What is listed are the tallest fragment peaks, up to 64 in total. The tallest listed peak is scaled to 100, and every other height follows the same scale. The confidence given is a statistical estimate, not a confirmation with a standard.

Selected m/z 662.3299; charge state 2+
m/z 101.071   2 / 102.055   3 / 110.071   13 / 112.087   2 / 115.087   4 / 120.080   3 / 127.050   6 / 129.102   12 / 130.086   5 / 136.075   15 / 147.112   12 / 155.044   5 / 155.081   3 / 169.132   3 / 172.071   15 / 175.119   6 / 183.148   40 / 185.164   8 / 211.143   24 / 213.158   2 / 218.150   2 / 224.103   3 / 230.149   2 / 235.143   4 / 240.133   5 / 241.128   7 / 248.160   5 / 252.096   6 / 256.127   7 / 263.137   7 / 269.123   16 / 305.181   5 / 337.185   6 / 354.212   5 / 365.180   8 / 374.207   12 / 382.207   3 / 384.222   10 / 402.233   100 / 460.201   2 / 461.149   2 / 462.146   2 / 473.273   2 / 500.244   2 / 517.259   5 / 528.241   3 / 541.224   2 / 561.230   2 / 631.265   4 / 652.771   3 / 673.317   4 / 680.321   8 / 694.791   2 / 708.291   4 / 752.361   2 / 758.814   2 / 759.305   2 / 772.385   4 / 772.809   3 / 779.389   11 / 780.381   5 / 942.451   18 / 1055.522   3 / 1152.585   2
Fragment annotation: 147.112 [y1] | 248.160 [y2] | 305.181 [y3] | 402.233 [y4] | 517.259 [y5] | 680.321 [y6] | 779.389 [y7] | 942.451 [y8] | 1152.585 [y10] | 172.071 [b2] | 269.123 [b3] | 382.207 [b4] | 129.102 [y1-H2O] | 130.086 [y1-NH3] | 230.149 [y2-H2O] | 384.222 [y4-H2O] | 155.044 [b2-NH3] | 252.096 [b3-NH3] | 365.180 [b4-NH3] | 528.241 [b5-NH3] | 241.128 [a3] | 354.212 [a4] | 155.081 [int PG] | 183.148 [int PL-CO] | 211.143 [int PL] | 235.143 [int YV-CO] | 256.127 [int PGT] | 263.137 [int YV] | 374.207 [int PLY] | 473.273 [int PLYV] | 541.224 [int YVYD] | 136.075 [Y immonium]
Peptide candidates:
1) GNPLYVYDPGTK: confident
Modifications: none
Formula: C61H90N14O19
Mass error: -4.1 ppm
Cleavages seen: 10 of 11
Protein's organism: Nitrospira moscoviensis
Observed mass: 1322.645 Da

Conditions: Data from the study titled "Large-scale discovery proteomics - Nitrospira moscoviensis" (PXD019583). The origin of the sample is Nitrospira moscoviensis. The peptides result from digestion with trypsin. MS instrument: Q Exactive.